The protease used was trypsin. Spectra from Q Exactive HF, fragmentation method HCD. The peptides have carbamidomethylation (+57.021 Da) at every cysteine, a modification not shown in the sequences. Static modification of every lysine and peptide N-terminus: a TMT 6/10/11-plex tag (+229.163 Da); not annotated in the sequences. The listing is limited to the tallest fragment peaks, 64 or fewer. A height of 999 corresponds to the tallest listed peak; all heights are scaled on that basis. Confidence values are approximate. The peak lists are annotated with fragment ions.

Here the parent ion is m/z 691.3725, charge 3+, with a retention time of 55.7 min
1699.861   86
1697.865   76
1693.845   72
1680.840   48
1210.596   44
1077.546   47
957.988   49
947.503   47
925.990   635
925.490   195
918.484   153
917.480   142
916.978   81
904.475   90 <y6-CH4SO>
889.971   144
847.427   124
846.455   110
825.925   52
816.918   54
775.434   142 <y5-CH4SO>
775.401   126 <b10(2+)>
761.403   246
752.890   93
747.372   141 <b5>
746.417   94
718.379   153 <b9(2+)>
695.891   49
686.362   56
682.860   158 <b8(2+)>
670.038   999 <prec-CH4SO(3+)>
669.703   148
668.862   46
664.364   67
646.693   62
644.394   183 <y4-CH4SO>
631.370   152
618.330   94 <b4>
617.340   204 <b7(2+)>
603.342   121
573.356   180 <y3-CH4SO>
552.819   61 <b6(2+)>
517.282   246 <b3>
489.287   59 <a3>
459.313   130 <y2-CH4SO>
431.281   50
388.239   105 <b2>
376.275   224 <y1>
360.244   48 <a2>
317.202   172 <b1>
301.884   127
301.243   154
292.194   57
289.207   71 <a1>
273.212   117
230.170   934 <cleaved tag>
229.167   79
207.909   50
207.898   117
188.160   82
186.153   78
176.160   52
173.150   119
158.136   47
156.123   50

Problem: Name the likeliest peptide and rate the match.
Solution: SAETEKEMANM[+15.9949]K, 99%

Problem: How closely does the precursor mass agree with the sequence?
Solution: Computed m/z 691.3705, giving +2.8 ppm error.

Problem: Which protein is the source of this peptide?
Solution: Myosin-4 (Myh4, Q5SX39), residues 846 to 857 (other genes whose proteins hold it: 2).